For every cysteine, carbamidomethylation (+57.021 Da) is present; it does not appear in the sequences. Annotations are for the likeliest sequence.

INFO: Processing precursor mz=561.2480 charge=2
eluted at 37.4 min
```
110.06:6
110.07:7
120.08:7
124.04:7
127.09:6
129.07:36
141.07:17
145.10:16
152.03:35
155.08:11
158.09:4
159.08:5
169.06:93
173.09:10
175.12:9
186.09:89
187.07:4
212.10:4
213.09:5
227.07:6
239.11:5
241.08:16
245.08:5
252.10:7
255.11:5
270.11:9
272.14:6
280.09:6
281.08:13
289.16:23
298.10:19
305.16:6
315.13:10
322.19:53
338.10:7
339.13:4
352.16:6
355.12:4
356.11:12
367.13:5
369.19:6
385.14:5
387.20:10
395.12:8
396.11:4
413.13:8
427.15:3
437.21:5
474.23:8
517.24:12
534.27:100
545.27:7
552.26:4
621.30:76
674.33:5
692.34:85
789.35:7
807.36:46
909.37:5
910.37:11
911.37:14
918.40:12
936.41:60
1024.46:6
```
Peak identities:
mz,ion
120.08,imm. F
141.07,int(AS-H2O)
158.09,a(2)
159.08,int(AS)
169.06,b(2)-NH3
186.09,b(2)
187.07,int(DA)
213.09,int(PD)
227.07,int(ED-H2O)
245.08,int(ED)
272.14,int(DR)
298.10,b(3)-NH3
305.16,y(2)-NH3
315.13,b(3)
322.19,y(2)
369.19,int(PDR)
413.13,b(4)-NH3
437.21,y(3)
517.24,y(4)-NH3
534.27,y(4)
621.30,y(5)
674.33,y(6)-H2O
692.34,y(6)
789.35,y(7)-H2O
807.36,y(7)
918.40,y(8)-H2O
936.41,y(8)
What it could be:
  GQEDASPDRF	very strong, 99%
Chemical formula: C46H68N14O19 | Calculated monoisotopic mass: 1120.4785 Da | Precursor error: +2.6 ppm | Bond coverage: 7 of 9 | Protein match: Chitinase-3-like protein 1 (CHI3L1, P36222) | Protein's organism: Homo sapiens | Order taken from the database: G1-Q2, R9-F10

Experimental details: The sample was prepared from Homo sapiens. Fragmentation was done with HCD.